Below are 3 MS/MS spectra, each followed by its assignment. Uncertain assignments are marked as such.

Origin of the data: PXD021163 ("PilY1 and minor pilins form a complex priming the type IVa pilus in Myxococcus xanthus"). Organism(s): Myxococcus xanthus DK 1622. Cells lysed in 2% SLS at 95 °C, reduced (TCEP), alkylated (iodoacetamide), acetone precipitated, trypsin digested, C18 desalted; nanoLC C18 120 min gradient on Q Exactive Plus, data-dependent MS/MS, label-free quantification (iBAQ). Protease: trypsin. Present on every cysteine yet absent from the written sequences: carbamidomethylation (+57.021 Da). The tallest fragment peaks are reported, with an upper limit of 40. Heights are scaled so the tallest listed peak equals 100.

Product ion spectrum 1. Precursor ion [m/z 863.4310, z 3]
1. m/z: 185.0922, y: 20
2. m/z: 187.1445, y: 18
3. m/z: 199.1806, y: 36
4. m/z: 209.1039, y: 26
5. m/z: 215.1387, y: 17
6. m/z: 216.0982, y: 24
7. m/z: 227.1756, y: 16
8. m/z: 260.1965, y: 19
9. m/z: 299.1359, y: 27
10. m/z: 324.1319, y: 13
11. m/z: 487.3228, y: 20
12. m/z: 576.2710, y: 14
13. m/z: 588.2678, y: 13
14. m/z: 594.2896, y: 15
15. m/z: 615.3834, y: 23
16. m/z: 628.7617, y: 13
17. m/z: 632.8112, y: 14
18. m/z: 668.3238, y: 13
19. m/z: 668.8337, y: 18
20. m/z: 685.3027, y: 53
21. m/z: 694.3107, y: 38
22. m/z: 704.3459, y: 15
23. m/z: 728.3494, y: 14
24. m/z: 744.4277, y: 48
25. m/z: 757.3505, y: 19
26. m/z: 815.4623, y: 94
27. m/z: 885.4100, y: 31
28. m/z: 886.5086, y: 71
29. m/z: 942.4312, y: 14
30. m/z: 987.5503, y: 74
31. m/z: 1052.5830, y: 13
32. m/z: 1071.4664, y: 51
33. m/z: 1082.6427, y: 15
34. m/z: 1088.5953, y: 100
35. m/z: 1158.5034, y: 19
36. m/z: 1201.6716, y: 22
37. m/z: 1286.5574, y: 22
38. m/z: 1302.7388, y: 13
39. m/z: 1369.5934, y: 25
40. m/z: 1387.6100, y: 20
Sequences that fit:
- LIDDHYQGESQTLTTAAEQNLLK (99%)
Precursor mass error: -2.1 ppm; Matched intensity: 81%; Cleavages seen: 18 of 22
Interpreted peaks:
260.1965	y2
187.1445	y3++
487.3228	y4
615.3834	y5
744.4277	y6
815.4623	y7
886.5086	y8
987.5503	y9
1088.5953	y10
1201.6716	y11
1302.7388	y12
227.1756	b2
594.2896	b5
757.3505	b6
885.4100	b7
942.4312	b8
1071.4664	b9
1158.5034	b10
1286.5574	b11
1387.6100	b12
694.3107	b12++
576.2710	b5-H2O
1369.5934	b12-H2O
685.3027	b12-H2O++
199.1806	a2
215.1387	int TL
216.0982	int SQ

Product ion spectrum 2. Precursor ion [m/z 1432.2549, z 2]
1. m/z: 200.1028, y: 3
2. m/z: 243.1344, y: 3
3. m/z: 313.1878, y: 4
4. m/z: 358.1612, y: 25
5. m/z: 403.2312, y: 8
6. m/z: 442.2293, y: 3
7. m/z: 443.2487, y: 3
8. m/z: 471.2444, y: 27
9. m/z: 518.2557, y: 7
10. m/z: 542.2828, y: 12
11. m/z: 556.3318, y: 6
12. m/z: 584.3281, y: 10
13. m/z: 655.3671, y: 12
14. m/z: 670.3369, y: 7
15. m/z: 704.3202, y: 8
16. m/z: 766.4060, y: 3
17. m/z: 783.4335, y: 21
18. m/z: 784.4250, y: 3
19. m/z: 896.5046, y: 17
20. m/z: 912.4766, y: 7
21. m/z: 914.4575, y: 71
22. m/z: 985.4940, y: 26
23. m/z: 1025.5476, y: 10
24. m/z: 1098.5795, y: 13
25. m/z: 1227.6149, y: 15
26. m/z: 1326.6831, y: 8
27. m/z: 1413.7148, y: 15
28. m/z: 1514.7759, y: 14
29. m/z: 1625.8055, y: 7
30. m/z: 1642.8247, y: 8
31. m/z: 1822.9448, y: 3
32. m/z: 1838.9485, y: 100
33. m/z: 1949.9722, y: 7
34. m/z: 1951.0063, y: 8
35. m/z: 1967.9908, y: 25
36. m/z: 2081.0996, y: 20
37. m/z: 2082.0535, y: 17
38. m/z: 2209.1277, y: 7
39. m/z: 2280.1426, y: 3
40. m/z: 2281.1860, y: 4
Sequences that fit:
- LDELLAQLEPVQTSVELAPLGEDVER (60%)
- LDELLAQLEPVQTSVELAPLGEDIDR (40%)
Another sequence also explains some of the peaks.
Interpreted peaks (first sequence):
403.2312	y3
518.2557	y4
704.3202	y6
914.4575	y8
985.4940	y9
1098.5795	y10
1227.6149	y11
1326.6831	y12
1413.7148	y13
1514.7759	y14
1642.8247	y15
1838.9485	y17
1967.9908	y18
2081.0996	y19
2209.1277	y20
2280.1426	y21
358.1612	b3
471.2444	b4
584.3281	b5
655.3671	b6
783.4335	b7
896.5046	b8
1025.5476	b9
1625.8055	y15-NH3
1949.9722	y18-H2O
766.4060	b7-NH3
443.2487	a4
556.3318	a5
200.1028	int AQ
243.1344	int EL
313.1878	int LAQ
442.2293	int AQLE

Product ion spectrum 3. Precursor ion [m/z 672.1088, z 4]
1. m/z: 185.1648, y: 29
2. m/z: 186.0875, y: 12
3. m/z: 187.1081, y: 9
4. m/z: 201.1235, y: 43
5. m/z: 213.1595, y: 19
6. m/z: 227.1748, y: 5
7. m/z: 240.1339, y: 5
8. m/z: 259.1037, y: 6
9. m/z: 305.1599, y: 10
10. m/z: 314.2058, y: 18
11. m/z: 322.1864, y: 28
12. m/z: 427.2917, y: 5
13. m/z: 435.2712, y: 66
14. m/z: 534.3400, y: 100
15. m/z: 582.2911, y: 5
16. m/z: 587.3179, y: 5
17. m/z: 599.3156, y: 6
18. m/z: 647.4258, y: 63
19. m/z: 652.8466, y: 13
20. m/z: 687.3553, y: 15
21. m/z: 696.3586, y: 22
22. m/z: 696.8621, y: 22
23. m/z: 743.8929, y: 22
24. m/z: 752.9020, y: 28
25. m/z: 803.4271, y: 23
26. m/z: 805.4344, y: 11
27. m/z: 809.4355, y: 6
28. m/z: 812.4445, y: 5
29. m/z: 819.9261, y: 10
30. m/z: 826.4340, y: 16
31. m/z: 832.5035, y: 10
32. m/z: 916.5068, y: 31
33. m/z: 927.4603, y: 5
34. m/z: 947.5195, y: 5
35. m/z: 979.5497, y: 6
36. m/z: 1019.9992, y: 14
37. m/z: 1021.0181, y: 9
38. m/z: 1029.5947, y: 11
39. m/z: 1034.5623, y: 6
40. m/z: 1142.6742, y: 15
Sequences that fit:
- KEVQNPLVAHGMSLFSDGQLVIFR (99%)
Precursor mass error: -1.8 ppm; Matched intensity: 75%; Cleavages seen: 14 of 23
Interpreted peaks:
322.1864	y2
435.2712	y3
534.3400	y4
647.4258	y5
832.5035	y7
947.5195	y8
1034.5623	y9
599.3156	b5
696.3586	b6
809.4355	b7
979.5497	b9
587.3179	b11++
652.8466	b12++
752.9020	b14++
826.4340	b15++
927.4603	b17++
1019.9992	b19++
305.1599	y2-NH3
240.1339	b2-H2O
582.2911	b5-NH3
687.3553	b13-H2O++
743.8929	b14-H2O++
185.1648	int LV-CO
186.0875	int GQ
201.1235	int SL
213.1595	int LV